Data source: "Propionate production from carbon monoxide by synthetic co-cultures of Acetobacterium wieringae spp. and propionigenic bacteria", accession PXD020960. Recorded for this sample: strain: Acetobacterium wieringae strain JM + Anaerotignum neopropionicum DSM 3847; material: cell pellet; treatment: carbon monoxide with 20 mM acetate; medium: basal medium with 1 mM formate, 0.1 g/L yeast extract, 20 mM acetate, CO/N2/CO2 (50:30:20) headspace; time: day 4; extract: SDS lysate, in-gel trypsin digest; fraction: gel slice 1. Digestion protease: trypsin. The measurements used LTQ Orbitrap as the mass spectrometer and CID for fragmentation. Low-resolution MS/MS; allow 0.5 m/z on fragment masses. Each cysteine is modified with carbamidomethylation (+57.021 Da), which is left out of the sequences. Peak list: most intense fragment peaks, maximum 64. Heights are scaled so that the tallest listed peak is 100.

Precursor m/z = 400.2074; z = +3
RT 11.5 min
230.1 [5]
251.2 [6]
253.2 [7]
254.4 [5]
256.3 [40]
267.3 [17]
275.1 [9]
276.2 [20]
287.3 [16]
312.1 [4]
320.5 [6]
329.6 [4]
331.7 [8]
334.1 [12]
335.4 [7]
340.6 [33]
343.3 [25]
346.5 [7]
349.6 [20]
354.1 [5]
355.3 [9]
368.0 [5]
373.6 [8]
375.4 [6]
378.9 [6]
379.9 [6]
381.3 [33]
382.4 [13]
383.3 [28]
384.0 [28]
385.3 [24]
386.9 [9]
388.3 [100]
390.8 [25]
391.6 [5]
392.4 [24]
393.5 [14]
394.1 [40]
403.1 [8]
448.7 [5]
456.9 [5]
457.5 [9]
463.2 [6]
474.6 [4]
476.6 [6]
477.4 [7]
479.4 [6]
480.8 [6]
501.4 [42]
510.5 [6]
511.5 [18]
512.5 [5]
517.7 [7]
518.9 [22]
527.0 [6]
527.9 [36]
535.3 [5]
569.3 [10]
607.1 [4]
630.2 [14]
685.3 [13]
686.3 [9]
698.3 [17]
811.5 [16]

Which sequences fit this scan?
GSEHSAEIIQK [0.99]

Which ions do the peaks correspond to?
388.3: y3 | 501.4: y4 | 527.9: y9(2+) | 340.6: b7-H2O(2+) | 381.3: y10(3+) | 276.2: b6-H2O(2+) | 349.6: b7(2+) | 698.3: b7 | 811.5: b8 | 630.2: y5 | 569.3: b6 | 275.1: y2 | 527.0: b10(2+)

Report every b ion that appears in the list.
b6, b7, b8 and b10.

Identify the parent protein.
Methyl-accepting chemotaxis protein PctB (pctB, A0A136WFJ3, Anaerotignum neopropionicum), residues 601 to 611.

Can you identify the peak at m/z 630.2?
m/z 630.2 represents y5, namely the last 5 residues (EIIQK), charge 1+.

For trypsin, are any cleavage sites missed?
No missed cleavages.